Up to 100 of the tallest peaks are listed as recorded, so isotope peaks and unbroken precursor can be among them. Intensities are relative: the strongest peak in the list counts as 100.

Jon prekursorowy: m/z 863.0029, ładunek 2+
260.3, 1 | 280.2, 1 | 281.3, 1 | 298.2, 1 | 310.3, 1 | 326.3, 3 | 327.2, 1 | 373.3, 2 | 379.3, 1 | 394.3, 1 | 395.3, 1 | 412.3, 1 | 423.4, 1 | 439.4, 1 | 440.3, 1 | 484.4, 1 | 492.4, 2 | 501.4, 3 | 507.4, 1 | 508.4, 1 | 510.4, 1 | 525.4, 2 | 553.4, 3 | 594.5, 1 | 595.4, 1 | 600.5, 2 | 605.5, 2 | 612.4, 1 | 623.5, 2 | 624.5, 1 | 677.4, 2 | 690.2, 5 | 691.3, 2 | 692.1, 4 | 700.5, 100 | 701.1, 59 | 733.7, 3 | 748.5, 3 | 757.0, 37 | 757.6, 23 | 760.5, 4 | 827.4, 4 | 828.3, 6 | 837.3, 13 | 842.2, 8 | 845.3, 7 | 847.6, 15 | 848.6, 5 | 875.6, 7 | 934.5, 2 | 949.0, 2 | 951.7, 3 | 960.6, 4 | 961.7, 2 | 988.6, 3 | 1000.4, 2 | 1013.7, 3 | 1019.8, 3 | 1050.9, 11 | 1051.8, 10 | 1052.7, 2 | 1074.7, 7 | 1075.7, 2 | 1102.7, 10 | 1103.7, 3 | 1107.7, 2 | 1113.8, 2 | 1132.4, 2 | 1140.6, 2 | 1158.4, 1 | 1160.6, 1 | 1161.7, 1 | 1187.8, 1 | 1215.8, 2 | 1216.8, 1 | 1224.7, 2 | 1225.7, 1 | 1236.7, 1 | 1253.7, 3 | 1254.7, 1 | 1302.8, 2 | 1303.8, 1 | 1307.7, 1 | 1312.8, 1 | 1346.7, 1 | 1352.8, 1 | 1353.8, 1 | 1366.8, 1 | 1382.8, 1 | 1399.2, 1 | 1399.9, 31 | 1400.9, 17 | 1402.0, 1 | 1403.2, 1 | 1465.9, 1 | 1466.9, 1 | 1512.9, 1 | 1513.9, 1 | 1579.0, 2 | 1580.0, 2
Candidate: VLLPSINIS[Formyl]C[Carbamidomethyl]VQLIK
Chance of being right: 0.30
Runners-up: VLLPS[Formyl]INISC[Carbamidomethyl]VQLIK (0.30); anything else (0.40)
Neutral mass: 1723.991 Da
Fragment matches (best match): 326.3 [b(3)+] | 501.4 [y(4)+] | 605.5 [b(6)-H2O+] | 623.5 [b(6)+] | 624.5 [b(6)+ isotope] | 700.5 [y(12)++] | 757.0 [y(13)++] | 760.5 [y(6)+] | 875.6 [y(7)+] | 988.6 [y(8)+] | 1102.7 [y(9)+] | 1103.7 [y(9)+ isotope] | 1107.7 [b(10)-H2O+] | 1302.8 [y(11)+] | 1303.8 [y(11)+ isotope] | 1399.9 [y(12)+] | 1400.9 [y(12)+ isotope]

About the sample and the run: In terms of species, the sample is from Saccharomyces cerevisiae. Sample conditions: material: Snf2-GFP affinity purification; extract: GFP nanobody pull-down, in-gel trypsin digest. The digest was prepared with trypsin. The mass spectrometer was Orbitrap Fusion. Expect fragment mass errors of up to 0.5 m/z.